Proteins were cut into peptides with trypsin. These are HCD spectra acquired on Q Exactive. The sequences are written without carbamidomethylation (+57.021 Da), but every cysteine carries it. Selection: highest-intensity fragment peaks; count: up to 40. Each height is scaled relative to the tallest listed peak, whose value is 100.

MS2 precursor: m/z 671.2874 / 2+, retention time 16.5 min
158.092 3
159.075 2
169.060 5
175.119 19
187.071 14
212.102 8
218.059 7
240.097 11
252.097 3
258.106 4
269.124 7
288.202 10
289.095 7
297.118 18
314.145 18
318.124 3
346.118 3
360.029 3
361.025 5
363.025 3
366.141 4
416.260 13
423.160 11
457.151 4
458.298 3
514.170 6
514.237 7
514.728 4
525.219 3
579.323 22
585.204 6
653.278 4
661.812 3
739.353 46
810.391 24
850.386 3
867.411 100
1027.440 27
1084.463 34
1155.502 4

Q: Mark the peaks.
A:
  175.119 y1 +R
  288.202 y2 +I
  416.260 y3 +Q
  579.323 y4 +Y
  739.353 y5 +C
  810.391 y6 +A
  867.411 y7 +G
  1027.440 y8 +C
  1084.463 y9 +G
  1155.502 y10 +A
  187.071 b2 +EG
  258.106 b3 +A
  158.092 y1-NH3
  850.386 y7-NH3
  169.060 b2-H2O
  240.097 b3-H2O
  297.118 b4-H2O
  457.151 b5-H2O
  514.170 b6-H2O
  585.204 b7-H2O
  159.075 a2
  218.059 GC internal
  289.095 AGC internal
  346.118 GAGC internal

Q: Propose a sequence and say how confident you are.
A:
#1 EGAGCGACYQIR | 0.99